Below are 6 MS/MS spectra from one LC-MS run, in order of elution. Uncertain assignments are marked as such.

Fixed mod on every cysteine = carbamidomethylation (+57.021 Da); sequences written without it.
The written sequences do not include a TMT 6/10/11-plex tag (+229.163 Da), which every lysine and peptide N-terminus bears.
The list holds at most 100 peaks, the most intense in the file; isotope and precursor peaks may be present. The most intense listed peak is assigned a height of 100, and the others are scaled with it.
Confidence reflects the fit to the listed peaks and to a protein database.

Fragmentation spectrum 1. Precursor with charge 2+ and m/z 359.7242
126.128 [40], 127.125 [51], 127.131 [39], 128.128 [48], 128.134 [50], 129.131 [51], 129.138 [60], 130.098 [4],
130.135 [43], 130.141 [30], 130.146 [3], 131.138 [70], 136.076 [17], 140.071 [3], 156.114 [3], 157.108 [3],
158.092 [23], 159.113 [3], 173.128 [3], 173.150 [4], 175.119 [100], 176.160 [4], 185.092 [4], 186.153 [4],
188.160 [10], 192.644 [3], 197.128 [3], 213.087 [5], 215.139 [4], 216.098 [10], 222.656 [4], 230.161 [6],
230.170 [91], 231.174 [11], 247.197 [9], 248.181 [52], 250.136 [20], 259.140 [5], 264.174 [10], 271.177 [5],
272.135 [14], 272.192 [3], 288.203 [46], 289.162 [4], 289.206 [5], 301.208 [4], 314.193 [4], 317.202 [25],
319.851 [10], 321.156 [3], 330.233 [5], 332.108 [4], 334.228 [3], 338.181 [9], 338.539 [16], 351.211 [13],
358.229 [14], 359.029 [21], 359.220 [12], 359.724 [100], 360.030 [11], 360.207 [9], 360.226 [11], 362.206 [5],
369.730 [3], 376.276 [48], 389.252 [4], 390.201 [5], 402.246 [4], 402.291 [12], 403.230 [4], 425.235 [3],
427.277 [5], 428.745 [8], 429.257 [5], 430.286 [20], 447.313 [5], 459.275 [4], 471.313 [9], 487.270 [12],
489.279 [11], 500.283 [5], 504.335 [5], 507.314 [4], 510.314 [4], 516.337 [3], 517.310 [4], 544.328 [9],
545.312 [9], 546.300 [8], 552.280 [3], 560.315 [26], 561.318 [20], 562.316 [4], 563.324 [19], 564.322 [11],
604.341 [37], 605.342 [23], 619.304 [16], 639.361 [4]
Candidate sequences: unidentified

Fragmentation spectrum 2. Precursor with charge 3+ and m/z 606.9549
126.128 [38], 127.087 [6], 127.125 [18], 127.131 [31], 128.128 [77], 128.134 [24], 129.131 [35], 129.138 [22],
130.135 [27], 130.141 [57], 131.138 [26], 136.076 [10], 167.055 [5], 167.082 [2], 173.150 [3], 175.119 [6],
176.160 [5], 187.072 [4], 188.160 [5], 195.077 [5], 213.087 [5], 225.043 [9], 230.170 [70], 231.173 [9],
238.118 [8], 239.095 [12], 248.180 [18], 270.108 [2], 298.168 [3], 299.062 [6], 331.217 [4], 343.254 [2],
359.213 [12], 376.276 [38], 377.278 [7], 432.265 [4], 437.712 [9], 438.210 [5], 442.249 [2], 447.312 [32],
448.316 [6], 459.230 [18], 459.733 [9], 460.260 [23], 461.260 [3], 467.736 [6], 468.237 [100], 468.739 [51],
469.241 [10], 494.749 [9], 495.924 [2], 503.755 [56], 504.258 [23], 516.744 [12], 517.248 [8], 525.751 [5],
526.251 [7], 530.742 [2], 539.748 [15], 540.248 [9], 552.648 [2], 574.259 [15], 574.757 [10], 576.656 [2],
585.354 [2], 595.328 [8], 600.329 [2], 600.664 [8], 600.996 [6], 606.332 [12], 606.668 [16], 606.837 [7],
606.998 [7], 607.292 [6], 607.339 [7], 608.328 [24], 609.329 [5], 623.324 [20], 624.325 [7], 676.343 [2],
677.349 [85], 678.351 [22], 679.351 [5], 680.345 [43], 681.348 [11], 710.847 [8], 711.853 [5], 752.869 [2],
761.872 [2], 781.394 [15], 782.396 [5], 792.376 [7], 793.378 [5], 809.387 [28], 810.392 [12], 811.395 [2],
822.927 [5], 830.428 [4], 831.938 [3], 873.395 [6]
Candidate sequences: none found

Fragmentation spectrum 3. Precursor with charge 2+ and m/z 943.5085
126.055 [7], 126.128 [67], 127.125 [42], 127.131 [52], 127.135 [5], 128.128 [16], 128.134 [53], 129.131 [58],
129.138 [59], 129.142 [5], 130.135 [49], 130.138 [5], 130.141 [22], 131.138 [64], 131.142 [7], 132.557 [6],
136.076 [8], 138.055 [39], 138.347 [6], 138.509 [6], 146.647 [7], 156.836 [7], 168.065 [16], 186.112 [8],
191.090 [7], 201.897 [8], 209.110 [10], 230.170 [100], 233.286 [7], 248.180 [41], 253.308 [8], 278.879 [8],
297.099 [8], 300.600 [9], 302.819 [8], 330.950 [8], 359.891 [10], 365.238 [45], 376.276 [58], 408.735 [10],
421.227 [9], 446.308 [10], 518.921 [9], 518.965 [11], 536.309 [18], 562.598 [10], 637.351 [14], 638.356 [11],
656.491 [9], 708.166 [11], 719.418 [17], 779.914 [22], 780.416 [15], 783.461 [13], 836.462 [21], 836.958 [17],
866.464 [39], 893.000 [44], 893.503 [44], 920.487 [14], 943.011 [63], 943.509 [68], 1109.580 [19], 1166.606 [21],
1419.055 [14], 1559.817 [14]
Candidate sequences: unassigned

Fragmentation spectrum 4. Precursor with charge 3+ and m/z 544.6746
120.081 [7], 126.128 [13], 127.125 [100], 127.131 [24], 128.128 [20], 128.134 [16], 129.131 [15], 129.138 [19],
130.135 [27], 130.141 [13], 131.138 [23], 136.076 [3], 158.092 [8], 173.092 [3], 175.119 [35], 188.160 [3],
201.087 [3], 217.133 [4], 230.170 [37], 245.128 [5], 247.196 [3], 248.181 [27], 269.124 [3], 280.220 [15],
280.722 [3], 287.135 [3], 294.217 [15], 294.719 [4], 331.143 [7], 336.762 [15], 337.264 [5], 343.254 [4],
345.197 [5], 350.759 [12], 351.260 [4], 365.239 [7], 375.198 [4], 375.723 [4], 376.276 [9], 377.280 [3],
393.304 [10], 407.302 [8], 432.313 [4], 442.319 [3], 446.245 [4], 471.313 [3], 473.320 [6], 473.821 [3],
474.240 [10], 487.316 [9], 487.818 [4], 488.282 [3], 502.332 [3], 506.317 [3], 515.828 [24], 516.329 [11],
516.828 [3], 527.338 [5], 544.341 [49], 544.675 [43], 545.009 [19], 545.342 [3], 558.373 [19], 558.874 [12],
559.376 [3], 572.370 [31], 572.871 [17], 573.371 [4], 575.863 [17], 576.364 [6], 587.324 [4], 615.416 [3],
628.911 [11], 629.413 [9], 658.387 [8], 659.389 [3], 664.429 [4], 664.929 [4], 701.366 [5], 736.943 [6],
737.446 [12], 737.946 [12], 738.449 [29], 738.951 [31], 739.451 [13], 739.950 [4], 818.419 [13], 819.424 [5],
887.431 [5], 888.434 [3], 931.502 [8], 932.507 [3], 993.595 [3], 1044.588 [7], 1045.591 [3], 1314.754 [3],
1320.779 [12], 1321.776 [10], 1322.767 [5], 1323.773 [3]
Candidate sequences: unknown

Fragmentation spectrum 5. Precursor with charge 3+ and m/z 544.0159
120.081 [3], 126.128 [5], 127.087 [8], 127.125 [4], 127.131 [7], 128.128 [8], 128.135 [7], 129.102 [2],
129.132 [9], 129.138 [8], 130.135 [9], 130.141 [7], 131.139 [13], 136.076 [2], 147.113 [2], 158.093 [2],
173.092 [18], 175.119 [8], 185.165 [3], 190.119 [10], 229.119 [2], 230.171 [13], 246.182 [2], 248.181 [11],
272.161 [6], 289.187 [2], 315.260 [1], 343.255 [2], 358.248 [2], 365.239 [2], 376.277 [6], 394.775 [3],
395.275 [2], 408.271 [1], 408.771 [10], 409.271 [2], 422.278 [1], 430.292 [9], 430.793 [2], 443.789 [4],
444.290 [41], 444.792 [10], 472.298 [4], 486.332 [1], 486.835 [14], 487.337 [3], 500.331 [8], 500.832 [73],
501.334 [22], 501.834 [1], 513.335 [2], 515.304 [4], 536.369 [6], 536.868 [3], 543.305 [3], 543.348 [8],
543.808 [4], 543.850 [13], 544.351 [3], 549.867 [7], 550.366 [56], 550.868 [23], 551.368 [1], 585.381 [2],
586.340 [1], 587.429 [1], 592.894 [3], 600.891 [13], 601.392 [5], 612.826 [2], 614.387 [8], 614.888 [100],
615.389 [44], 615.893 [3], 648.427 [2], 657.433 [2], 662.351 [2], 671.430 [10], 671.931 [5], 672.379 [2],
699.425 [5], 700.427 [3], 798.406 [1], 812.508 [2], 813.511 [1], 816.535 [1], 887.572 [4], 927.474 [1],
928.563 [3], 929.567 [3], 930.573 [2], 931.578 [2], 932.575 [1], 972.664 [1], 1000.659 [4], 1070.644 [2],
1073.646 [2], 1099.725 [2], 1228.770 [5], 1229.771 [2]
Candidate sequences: no peptide assigned

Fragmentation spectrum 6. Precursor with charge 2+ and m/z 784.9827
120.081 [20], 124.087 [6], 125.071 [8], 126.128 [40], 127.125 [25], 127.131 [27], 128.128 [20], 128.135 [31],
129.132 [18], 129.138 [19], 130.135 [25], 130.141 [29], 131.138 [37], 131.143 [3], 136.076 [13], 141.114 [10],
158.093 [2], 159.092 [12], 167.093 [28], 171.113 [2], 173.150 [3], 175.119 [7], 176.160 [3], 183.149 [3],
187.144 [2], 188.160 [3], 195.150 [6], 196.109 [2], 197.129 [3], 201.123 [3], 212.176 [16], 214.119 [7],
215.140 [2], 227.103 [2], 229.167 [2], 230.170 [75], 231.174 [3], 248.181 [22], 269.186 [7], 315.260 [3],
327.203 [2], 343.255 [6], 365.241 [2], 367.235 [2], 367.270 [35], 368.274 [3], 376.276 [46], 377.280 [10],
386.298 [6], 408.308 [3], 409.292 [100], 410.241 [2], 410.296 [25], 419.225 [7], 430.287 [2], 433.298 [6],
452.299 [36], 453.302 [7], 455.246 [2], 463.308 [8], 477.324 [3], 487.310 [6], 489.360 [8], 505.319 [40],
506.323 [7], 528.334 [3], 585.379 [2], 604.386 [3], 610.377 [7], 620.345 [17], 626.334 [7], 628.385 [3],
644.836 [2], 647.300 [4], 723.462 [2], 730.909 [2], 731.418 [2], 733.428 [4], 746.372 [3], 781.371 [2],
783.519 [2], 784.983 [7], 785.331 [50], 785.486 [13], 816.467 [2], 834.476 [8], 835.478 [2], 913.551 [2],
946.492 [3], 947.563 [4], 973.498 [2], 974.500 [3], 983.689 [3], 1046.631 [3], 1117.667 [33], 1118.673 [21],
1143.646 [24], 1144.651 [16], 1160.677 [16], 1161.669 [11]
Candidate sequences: not identified

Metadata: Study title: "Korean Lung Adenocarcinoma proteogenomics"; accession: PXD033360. Material from Homo sapiens was analysed. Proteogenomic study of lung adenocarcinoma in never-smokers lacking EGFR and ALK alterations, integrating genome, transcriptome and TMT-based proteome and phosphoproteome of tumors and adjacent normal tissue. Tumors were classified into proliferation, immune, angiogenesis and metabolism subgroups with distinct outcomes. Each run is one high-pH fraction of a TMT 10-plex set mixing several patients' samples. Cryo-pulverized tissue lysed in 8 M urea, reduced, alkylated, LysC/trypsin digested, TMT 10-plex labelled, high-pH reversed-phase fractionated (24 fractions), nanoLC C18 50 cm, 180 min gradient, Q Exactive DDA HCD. The sample: material: lung tissue; clinical group: never-smoker lung adenocarcinoma without EGFR or ALK alteration; extract: tryptic peptides, high-pH reversed-phase fraction, global proteome; fraction: 10. Digested with trypsin. Precursors were fragmented using HCD; instrument: Q Exactive.